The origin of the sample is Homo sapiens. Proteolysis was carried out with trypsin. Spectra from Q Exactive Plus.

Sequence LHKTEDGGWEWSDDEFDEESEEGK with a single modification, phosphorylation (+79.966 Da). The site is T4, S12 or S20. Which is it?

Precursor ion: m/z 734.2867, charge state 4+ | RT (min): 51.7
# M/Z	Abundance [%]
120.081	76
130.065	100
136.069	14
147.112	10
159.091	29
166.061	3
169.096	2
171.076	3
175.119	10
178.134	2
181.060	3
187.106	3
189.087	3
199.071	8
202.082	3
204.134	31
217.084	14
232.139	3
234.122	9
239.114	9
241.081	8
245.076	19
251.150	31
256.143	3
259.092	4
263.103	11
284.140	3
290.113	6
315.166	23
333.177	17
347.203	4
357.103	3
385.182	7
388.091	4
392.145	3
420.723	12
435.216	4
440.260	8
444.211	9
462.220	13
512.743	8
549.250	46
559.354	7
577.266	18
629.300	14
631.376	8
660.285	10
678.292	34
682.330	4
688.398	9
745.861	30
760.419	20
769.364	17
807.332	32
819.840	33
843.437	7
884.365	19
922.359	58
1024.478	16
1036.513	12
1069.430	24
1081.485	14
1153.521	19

Modified at S12: LHKTEDGGWEWS(+79.97)DDEFDEESEEGK. S12 accounts for b10++ at 577.266, b9 at 1024.478 and b10 at 1153.521, which T4 cannot do. ion(s): y5 at 549.250, y6 at 678.292 and y8 at 922.359 | fits: S12 | does not fit: S20.

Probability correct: 99%
Assigned peaks:
147.112 → y1
204.134 → y2
333.177 → y3
462.220 → y4
549.250 → y5
678.292 → y6
807.332 → y7
922.359 → y8
1069.430 → y9
251.150 → b2
1024.478 → b9
512.743 → b9++
1153.521 → b10
577.266 → b10++
385.182 → b10+++
187.106 → y2-NH3
315.166 → y3-H2O
444.211 → y4-H2O
660.285 → y6-H2O
232.139 → b4-NH3++
819.840 → b14-H3PO4++
884.365 → b15-H3PO4++
241.081 → int EE-H2O
245.076 → int ED
259.092 → int EE
263.103 → int FD
392.145 → int DEF
120.081 → imm. F
159.091 → imm. W